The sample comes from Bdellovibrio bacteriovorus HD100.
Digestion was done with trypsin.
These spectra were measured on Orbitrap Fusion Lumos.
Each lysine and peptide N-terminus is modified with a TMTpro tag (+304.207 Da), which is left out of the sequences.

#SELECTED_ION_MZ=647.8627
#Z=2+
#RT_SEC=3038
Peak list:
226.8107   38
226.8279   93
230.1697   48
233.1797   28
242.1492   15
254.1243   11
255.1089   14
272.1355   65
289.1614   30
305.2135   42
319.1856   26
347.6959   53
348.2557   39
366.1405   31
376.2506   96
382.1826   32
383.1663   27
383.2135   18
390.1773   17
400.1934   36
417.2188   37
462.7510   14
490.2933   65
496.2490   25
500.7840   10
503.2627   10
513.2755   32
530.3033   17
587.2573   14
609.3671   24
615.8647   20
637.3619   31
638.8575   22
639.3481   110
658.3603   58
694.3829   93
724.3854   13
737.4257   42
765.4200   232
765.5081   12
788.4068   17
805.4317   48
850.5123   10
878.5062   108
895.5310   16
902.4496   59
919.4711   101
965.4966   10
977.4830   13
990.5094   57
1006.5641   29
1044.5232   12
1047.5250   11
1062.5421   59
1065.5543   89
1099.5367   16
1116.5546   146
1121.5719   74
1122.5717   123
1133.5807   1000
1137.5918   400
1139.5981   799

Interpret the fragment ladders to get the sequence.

Taking the precursor at m/z 647.8627 with its charge of 2+, we get a neutral mass of 1293.711 Da.

y series, read from the C-terminus, starting from water plus a proton (19.018):
y2 289.1614: +270.1436 = a gap that fits N + R (order open)
y3 417.2188: +128.0574 = Q
y4 530.3033: +113.0845 = L/I
y? 658.3603: +128.0570 = a gap that fits Q, or A + G (order open)
y? 805.4317: +147.0714 = F
y? 919.4711: +114.0394 = N
The last y ion falls 375.25 short of MH+, which corresponds to A with the terminal +304.21

Here is the b series, read from the N-terminus and starting from a proton (1.007):
b1 376.2506: +375.2433 = A with the terminal +304.21
b2 490.2933: +114.0427 = N
b3 637.3619: +147.0686 = F
b4 694.3829: +57.0210 = G
b5 765.4200: +71.0371 = A
b6 878.5062: +113.0862 = L/I
b7 1006.5641: +128.0579 = Q
From the final b ion to the full peptide (MH+, water subtracted): 270.14 = a gap that fits N + R (order open)

These singly charged ions give only part of the sequence: ANFGALQ(270.1436 Da). Leu and Ile weigh the same, so both are written L.

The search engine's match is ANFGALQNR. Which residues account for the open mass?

270.1436 Da is NR, whose residues add up to 270.144.
Calculated mass 1293.711 Da; observed 1293.711 Da.

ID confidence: almost certain
Fragment ions: 242.1492 [int GAL], 272.1355 [y2-17], 289.1614 [y2], 305.2135 [tag ion], 348.2557 [a1], 376.2506 [b1], 390.1773 [int NFGA], 400.1934 [y3-17], 417.2188 [y3], 490.2933 [b2], 513.2755 [y4-17], 530.3033 [y4], 609.3671 [a3], 637.3619 [b3], 638.8575 [parent-18^2], 639.3481 [parent-17^2], 658.3603 [y6], 694.3829 [b4], 737.4257 [a5], 765.4200 [b5], 788.4068 [y7-17], 805.4317 [y7], 850.5123 [a6], 878.5062 [b6], 902.4496 [y8-17], 919.4711 [y8], 1006.5641 [b7]